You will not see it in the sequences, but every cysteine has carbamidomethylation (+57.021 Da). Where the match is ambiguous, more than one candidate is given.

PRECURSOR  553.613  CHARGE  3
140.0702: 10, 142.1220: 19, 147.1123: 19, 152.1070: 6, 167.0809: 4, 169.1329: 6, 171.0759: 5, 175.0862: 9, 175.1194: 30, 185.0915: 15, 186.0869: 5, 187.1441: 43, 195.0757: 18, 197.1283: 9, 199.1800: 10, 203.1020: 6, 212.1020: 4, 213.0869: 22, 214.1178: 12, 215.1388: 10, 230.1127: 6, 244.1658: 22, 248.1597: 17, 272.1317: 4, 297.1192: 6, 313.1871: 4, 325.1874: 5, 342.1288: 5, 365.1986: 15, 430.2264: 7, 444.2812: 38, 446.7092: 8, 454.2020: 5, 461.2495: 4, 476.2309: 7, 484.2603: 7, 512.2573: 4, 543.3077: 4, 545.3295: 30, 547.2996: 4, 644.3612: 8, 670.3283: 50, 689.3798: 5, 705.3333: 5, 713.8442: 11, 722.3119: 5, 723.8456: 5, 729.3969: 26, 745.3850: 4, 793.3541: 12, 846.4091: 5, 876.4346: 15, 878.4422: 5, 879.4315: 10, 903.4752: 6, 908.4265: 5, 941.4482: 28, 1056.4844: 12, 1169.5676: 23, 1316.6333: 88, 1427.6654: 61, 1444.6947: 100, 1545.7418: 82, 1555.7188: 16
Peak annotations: 175.1194 (y1 +R), 484.2603 (y4 +AHT), 670.3283 (y6 +GE), 941.4482 (y8 +RN[+0.9840]), 1056.4844 (y9 +D), 1169.5676 (y10 +L), 1316.6333 (y11 +F), 1444.6947 (y12 +Q), 1545.7418 (y13 +T), 215.1388 (b2 +LT), 1427.6654 (y12-NH3), 713.8442 (y12-H2O++), 197.1283 (b2-H2O), 325.1874 (b3-H2O), 187.1441 (a2), 212.1020 (internal-TQ-H2O), 230.1127 (internal-TQ)
Proposed peptide: LTQFLDRN[+0.9840]GEAHTR, probability 95%; LTQFLDR[+0.9840]NGEAHTR, probability 5%
The peaks do not settle the modification site.
PTMs: deamidation on N8; Calculated mass: 1657.8172 Da; Protein match: Calcium/calmodulin-dependent protein kinase type II (unc-43, O62305); Neutral mass: 1657.817 Da

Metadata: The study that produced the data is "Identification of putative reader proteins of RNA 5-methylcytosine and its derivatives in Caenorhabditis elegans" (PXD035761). Sample origin: Caenorhabditis elegans. The sample: material: whole worm lysate, RNA bait pulldown; time: gravid adult; medium: NGM plates with E. coli HB101. Proteins were cut into peptides with trypsin. Acquisition instrument: Q Exactive. Note that fragments of known charge are reported as if singly charged.